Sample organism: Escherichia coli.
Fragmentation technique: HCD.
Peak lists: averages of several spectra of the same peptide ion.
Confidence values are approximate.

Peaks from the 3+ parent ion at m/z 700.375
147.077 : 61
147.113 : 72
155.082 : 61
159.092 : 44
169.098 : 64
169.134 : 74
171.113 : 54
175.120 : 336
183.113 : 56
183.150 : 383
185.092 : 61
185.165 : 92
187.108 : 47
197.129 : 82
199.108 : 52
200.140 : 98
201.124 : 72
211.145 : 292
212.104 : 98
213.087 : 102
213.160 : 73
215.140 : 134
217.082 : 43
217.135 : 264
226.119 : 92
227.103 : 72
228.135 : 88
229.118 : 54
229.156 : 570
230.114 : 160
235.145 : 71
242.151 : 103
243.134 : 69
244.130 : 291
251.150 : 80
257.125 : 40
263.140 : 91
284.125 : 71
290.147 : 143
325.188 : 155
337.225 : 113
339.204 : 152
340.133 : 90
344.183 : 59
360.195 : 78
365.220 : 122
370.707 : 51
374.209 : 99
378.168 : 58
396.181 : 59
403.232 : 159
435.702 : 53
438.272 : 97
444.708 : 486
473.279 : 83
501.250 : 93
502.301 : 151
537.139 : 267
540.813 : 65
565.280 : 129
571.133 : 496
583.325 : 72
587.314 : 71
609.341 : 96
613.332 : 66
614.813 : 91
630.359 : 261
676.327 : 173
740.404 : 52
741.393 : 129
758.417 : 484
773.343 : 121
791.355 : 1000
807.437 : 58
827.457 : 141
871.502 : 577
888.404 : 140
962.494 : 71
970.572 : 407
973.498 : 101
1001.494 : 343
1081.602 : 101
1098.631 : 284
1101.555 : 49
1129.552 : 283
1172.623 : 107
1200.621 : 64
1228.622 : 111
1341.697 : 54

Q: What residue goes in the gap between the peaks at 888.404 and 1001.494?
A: Gap 113.090: leucine or isoleucine (L/I), residue mass 113.084.

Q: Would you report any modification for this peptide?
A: Negative.

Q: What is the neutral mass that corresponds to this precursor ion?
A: It comes to 2098.103 Da, via (m/z − 1.00728) × 3.

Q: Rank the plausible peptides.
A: RTTTTDDPLQVLQQVLDR
Confidence: secure
Close rivals: none in contention

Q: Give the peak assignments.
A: 175.120 y1; 183.150 int PL-CO; 185.092 int DP-CO; 185.165 int VL-CO; 200.140 int QV-CO; 201.124 int LD-CO; 211.145 int PL; 213.087 int DP; 213.160 int VL; 217.082 int TD; 228.135 int QV; 229.118 int LD; 242.151 int LQ; 257.125 int QQ; 290.147 y2; 339.204 int PLQ; 370.707 y6-H2O++; 396.181 b7++; 403.232 y3; 435.702 b8-H2O++; 438.272 int PLQV; 444.708 b8++; 501.250 b9++; 502.301 y4; 540.813 y9-H2O++; 565.280 b10++; 613.332 y5-NH3; 614.813 b11++; 630.359 y5; 676.327 b6; 740.404 y6-H2O; 741.393 y6-NH3; 758.417 y6; 773.343 b7-H2O; 791.355 b7; 871.502 y7; 888.404 b8; 970.572 y8; 973.498 a9; 1001.494 b9; 1081.602 y9-NH3; 1098.631 y9; 1101.555 a10; 1129.552 b10; 1200.621 a11; 1228.622 b11; 1341.697 b12